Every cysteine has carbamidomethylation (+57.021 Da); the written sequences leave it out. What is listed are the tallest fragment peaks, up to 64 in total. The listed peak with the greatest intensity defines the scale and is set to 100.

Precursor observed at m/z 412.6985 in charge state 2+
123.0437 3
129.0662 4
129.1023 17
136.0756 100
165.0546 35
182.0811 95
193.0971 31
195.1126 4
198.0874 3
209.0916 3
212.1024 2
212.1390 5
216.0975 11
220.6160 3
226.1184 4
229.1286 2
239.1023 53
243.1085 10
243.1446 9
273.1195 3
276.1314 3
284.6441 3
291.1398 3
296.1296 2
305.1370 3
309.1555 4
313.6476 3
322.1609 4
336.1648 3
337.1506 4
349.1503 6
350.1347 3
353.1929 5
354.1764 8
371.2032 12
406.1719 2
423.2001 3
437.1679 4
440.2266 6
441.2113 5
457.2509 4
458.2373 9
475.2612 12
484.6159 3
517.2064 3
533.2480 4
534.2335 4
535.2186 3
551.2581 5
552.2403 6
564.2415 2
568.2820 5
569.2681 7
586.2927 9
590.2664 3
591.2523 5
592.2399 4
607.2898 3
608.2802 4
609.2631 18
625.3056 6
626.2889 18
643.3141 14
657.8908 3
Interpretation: KNQSQGY
Certainty: near certain
Modified residues: none
Bonds covered: 5 of 6
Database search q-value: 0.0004
Neutral mass: 823.382 Da
Stretches of unproven order: K1-N2
Peak annotations: 136.0756 -> Y immonium | 182.0811 -> y1 | 198.0874 -> QS-18 internal | 216.0975 -> QS internal | 220.6160 -> b4-18^2+ | 226.1184 -> b2-17 | 239.1023 -> y2 | 243.1085 -> NQ internal | 243.1446 -> b2 | 273.1195 -> SQG internal | 284.6441 -> b5-18^2+ | 313.6476 -> b6-17^2+ | 322.1609 -> b6^2+ | 349.1503 -> y3-18 | 350.1347 -> y3-17 | 353.1929 -> b3-18 | 354.1764 -> b3-17 | 371.2032 -> b3 | 437.1679 -> y4-17 | 440.2266 -> b4-18 | 441.2113 -> b4-17 | 458.2373 -> b4 | 564.2415 -> y5-18 | 568.2820 -> b5-18 | 569.2681 -> b5-17 | 586.2927 -> b5 | 625.3056 -> b6-18 | 626.2889 -> b6-17 | 643.3141 -> b6

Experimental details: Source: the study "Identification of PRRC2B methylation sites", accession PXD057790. The sample originates from Homo sapiens. Sample details: strain: HEK 293T; extract: chymotrypsin digest. The digesting enzyme was chymotrypsin. Fragmentation by HCD; spectra measured on Q Exactive.